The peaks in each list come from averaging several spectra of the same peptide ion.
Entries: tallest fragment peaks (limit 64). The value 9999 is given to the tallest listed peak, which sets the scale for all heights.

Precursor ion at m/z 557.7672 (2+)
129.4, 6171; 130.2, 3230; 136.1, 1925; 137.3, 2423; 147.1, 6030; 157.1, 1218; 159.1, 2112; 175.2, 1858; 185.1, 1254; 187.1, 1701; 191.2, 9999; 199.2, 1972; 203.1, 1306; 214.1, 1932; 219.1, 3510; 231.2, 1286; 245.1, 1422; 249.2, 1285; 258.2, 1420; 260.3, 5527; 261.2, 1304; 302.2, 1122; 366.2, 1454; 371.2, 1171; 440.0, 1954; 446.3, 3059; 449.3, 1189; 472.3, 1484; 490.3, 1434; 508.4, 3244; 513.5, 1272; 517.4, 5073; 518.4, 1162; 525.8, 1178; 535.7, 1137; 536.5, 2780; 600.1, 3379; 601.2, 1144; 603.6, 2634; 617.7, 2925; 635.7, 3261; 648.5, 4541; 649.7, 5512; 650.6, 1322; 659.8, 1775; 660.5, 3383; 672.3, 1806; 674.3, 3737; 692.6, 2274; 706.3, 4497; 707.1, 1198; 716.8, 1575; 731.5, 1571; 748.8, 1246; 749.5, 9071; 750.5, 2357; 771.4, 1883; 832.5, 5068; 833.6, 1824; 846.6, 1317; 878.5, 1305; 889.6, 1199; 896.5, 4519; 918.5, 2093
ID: AFM(+15.99)TMAGEIK - 0.99
Elemental formula: C48H79N11O15S2
Share of listed intensity explained: 36%
Bond coverage: 7 of 9
Stretches of unproven order: A1-F2, G7-E8
Peak annotations:
147.1  y1+
191.2  a2+
219.1  b2+
260.3  y2+
366.2  b3+
371.2  y3-H2O+
446.3  y4+
449.3  b4-H2O+
517.4  y5+
518.4  y5+ M+1
648.5  y6+
749.5  y7+
750.5  y7+ M+1
878.5  y8-H2O+
896.5  y8+

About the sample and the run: Sample origin: Zea mays. Fragmentation was done with HCD. Fragment m/z values are accurate only to about 0.5.